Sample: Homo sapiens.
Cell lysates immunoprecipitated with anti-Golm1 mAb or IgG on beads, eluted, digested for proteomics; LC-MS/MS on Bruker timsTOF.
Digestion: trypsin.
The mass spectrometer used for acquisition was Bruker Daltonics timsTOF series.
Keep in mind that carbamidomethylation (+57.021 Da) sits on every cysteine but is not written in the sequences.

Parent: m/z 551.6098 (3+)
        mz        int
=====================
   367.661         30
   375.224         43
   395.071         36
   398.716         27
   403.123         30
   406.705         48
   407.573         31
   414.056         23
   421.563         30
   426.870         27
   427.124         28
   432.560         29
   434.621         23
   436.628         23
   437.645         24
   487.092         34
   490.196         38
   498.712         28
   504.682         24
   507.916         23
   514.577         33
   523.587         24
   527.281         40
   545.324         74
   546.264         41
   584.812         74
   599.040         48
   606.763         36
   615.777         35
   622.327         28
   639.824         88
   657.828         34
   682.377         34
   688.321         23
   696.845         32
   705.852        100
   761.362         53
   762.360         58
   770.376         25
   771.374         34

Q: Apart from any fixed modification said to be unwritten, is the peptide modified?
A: No reportable modification.

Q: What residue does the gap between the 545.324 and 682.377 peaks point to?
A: The spacing of 137.053 matches histidine (H), whose residue mass is 137.059.

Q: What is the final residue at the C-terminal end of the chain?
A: Lysine, written K.

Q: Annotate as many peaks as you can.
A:
mz,ion
375.224,y3+
545.324,y5+
682.377,y6+
398.716,y7++
527.281,y9++
432.560,y11+++
705.852,y12++
770.376,y13++
639.824,y11-NH3++
696.845,y12-H2O++
761.362,y13-H2O++

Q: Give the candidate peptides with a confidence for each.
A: LEDQNKENHGLVEK
Certainty: 0.99